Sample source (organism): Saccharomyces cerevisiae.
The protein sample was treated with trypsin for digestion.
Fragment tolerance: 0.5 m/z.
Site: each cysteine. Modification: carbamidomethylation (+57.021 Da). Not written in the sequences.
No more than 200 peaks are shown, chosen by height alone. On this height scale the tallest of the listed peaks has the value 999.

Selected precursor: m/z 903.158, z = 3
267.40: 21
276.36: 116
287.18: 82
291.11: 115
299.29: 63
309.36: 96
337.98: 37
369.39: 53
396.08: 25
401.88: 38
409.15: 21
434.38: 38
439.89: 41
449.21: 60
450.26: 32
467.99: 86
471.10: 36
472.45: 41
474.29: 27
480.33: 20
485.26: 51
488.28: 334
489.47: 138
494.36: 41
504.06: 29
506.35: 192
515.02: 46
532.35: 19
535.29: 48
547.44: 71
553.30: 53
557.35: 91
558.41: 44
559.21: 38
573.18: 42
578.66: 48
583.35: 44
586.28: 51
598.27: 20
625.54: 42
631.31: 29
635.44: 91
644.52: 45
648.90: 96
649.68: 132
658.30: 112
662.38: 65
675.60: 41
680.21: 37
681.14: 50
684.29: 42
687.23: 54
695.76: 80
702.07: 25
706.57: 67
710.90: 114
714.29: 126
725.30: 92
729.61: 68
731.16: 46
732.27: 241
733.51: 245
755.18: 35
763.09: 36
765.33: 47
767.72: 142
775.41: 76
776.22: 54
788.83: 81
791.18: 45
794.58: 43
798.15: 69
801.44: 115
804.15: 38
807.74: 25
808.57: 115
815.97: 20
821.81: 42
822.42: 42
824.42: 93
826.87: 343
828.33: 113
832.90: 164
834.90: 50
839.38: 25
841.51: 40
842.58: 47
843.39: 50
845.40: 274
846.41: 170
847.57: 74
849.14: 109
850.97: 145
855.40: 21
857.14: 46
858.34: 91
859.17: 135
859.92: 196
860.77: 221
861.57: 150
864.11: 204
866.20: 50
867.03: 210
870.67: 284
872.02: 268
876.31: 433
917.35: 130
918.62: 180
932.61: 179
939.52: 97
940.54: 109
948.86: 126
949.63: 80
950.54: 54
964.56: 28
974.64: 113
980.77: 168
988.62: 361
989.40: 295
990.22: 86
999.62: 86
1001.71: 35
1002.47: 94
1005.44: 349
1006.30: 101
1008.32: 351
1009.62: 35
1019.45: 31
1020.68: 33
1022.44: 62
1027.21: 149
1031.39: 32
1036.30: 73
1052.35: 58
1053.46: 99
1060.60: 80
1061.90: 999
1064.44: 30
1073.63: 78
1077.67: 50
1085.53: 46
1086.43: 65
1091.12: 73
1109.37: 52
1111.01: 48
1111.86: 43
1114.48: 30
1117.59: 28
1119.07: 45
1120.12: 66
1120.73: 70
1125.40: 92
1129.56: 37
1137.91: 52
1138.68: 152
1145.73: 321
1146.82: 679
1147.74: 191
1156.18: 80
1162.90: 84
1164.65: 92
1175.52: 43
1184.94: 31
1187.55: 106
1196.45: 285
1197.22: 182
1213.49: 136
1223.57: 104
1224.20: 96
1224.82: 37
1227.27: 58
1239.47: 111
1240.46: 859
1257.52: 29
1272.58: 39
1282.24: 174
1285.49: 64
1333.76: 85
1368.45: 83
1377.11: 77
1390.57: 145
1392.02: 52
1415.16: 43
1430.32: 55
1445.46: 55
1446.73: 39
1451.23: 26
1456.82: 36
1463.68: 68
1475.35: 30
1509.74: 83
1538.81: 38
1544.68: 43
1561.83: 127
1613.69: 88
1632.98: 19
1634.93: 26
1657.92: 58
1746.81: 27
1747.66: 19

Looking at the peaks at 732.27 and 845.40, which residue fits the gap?
gap=113.13; residue=leucine or isoleucine (L/I); residue mass=113.08

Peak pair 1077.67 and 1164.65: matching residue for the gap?
Gap 86.98: serine (S), residue mass 87.03.

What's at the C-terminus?
K (lysine).

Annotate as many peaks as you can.
y(4)	488.28
y(5) +F	635.44
y(6) +P	732.27
y(7) +I	845.40
y(8) +Y	1008.32
y(9) +H	1145.73
y(16) 2+	948.86
y(17) 2+ +L	1005.44
y(18) 2+ +L	1061.90
y(20) 2+ +GI	1146.82
y(21) 2+ +V	1196.45
y(22) 3+ +S	826.87
b(6)	586.28
b(10)	1077.67
b(11) +S	1164.65
b(14) +VLS	1463.68
b(16) 2+ +VH	850.97
b(18) 2+ +YI	988.62
b(22) 2+	1223.57
y(7)-NH3	828.33
b(10)-NH3	1060.60
y(4) 13C	489.47
y(7) 13C	846.41

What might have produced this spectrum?
TQSVGILLHQSVLSVHYIPFPEDK
How sure: 99%

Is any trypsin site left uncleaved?
There are none.